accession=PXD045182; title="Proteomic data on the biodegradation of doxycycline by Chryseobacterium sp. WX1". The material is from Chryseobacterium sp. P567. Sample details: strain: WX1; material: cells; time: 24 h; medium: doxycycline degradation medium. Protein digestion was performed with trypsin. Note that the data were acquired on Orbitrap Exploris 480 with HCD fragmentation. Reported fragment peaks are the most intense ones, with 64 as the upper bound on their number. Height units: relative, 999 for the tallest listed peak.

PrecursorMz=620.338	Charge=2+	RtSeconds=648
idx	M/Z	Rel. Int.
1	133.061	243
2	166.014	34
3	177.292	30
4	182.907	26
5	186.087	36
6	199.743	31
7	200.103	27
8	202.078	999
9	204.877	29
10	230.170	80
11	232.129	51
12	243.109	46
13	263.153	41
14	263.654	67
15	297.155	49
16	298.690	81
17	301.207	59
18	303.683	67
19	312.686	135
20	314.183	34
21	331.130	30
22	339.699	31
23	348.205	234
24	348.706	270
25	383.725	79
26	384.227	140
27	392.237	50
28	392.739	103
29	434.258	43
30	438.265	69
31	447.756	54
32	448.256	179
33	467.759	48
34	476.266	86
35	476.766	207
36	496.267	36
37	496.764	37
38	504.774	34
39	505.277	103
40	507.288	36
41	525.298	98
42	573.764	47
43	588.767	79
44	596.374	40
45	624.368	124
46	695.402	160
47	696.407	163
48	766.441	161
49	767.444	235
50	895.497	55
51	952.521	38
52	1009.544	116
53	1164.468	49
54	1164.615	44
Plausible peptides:
1. (tmt)-AHSVAAQGGVN - almost certain, 99%
Calculated mass: 1238.6570 Da; Intensity explained: 30%; Measured neutral mass: 1238.661 Da; Termini: one end was not made by the enzyme
Ions assigned: 133.061 (y1); 232.129 (y2); 301.207 (b1); 438.265 (b2); 525.298 (b3); 624.368 (b4); 695.402 (b5); 348.205 (b5++); 766.441 (b6); 383.725 (b6++); 447.756 (b7++); 476.266 (b8++); 504.774 (b9++); 507.288 (b3-H2O); 596.374 (a4); 243.109 (QGG internal); 230.170 (whole tag)